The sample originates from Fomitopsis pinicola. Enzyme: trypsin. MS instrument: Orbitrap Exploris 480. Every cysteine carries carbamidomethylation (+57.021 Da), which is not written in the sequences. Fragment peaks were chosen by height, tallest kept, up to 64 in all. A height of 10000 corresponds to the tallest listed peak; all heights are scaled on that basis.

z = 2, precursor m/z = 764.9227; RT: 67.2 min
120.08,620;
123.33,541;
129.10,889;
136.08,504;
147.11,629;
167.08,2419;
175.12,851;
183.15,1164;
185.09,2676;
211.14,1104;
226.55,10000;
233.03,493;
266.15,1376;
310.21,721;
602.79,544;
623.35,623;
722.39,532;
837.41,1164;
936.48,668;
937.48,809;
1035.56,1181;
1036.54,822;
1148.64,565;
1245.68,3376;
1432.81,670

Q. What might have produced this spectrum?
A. PSVPLVVDNGTGFVK, 99%

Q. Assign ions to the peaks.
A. 1245.68 y12 | 185.09 b2 | 167.08 b2-18 | 266.15 b3-18 | 183.15 int. PL-28 | 837.41 y8 | 211.14 int. PL | 129.10 y1-18 | 310.21 int. VPL | 936.48 y9 | 147.11 y1 | 623.35 y12^2+ | 120.08 Imm-F | 1148.64 y11 | 722.39 y7

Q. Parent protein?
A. Actin-related protein 2 (DAEQUDRAFT_727591, A0A165PWI6, Daedalea quercina), residues 3 to 17; number of other genes with the same peptide: 1.

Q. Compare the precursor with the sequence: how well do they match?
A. The deviation from the calculated m/z of 764.9221 is +0.8 ppm.